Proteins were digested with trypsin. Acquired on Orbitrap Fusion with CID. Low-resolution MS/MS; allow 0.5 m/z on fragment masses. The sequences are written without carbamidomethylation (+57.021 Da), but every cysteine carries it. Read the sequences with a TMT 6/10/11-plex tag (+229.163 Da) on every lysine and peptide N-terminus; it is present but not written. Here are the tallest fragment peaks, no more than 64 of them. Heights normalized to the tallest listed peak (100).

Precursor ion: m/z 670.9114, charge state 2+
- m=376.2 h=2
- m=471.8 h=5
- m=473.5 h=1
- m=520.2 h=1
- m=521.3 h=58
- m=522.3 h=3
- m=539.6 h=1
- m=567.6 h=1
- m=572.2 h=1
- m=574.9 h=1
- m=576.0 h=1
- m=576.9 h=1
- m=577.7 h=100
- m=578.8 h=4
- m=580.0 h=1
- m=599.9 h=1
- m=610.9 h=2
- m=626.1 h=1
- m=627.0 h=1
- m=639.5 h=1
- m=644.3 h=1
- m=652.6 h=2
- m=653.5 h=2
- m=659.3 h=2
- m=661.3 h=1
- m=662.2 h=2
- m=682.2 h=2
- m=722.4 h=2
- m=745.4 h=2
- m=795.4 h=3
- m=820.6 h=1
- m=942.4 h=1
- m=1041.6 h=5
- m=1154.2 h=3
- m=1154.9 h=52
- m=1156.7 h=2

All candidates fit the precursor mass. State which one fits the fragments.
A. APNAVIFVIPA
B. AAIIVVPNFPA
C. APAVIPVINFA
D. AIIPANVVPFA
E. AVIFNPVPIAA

A, which is APNAVIFVIPA.

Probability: 0.95
Peak labels: b9+ = 1154.9, b8+ = 1041.6, b6+ = 795.4, y6+ = 659.3